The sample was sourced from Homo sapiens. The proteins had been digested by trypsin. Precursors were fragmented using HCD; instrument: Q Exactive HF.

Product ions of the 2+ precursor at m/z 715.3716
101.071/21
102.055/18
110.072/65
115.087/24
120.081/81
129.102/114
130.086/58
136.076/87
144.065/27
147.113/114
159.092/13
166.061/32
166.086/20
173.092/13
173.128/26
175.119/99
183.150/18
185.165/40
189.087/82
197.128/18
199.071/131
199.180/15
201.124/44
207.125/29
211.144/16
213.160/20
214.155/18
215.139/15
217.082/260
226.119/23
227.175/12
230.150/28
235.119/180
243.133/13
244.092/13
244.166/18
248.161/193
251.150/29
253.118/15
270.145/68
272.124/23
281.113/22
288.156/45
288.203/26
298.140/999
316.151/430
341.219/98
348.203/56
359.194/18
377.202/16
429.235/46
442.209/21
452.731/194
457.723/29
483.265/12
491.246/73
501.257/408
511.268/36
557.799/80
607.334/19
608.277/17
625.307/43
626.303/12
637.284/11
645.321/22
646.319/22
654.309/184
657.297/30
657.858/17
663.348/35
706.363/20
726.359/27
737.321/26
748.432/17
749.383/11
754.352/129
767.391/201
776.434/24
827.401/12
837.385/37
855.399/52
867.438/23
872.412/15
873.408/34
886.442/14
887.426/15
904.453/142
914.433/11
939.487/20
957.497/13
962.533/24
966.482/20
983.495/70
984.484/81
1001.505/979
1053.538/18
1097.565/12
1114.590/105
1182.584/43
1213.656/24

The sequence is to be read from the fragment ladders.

Precursor neutral mass is 1428.729 Da (m/z 715.3716, charge state 2+).

y series from the C-terminal end, starting value H2O + H+ (19.018):
y1 147.113: +128.095 = K
y2 248.161: +101.048 = T
y3 377.202: +129.041 = E
y4 491.246: +114.044 = N
y5 654.309: +163.063 = Y
y6 767.391: +113.082 = L/I
y7 904.453: +137.062 = H
y8 1001.505: +97.052 = P
y9 1114.590: +113.085 = L/I
y10 1213.656: +99.066 = V
Interval from the last y ion to the full peptide (MH+): 216.08 = maybe D + T, or E + S; order not shown

Beginning at a proton (1.007), read the b ions from the N-terminus:
b2 217.082: +216.075 = maybe D + T, or E + S; order not shown
b3 316.151: +99.069 = V
b4 429.235: +113.084 = L/I
b6 663.348: +234.113 = maybe A + Y, or F + S, or H + P; order not shown
b7 776.434: +113.086 = L/I
b8 939.487: +163.053 = Y
b9 1053.538: +114.051 = N
b10 1182.584: +129.046 = E
Subtract the last b ion from the whole peptide (MH+, less water): 229.14 = maybe K + T; order not shown

Together the steps give (216.075 Da)VLPHLYNETK, with each open stretch written as its mass. Each L may be isoleucine.

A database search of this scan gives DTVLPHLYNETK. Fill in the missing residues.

216.075 Da is DT, whose residues add up to 216.075.
Whole peptide: calculated 1428.725 Da, measured 1428.729.

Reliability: 0.99
Peak identities: 102.06 = imm. E; 110.07 = imm. H; 129.10 = y1-H2O; 130.09 = y1-NH3; 136.08 = imm. Y; 147.11 = y1; 173.13 = internal TV-CO; 183.15 = internal LP-CO; 185.17 = internal VL-CO; 189.09 = a2; 199.07 = b2-H2O; 201.12 = internal TV; 207.13 = internal PH-CO; 211.14 = internal LP; 213.16 = internal VL; 217.08 = b2; 230.15 = y2-H2O; 235.12 = internal PH; 244.09 = internal NE; 248.16 = y2; 251.15 = internal HL; 288.16 = a3; 298.14 = b3-H2O; 316.15 = b3; 348.20 = internal LPH; 359.19 = y3-H2O; 377.20 = y3; 429.24 = b4; 452.73 = y7 2+; 491.25 = y4; 501.26 = y8 2+; 511.27 = internal PHLY; 557.80 = y9 2+; 607.33 = y10 2+; 625.31 = internal PHLYN; 637.28 = y5-NH3; 654.31 = y5; 657.86 = y11 2+; 663.35 = b6; 706.36 = precursor-H2O 2+; 748.43 = a7; 749.38 = y6-H2O; 754.35 = internal PHLYNE; 767.39 = y6; 776.43 = b7; 886.44 = y7-H2O; 887.43 = y7-NH3; 904.45 = y7; 939.49 = b8; 983.50 = y8-H2O; 984.48 = y8-NH3; 1001.51 = y8; 1053.54 = b9; 1097.57 = y9-NH3; 1114.59 = y9; 1182.58 = b10; 1213.66 = y10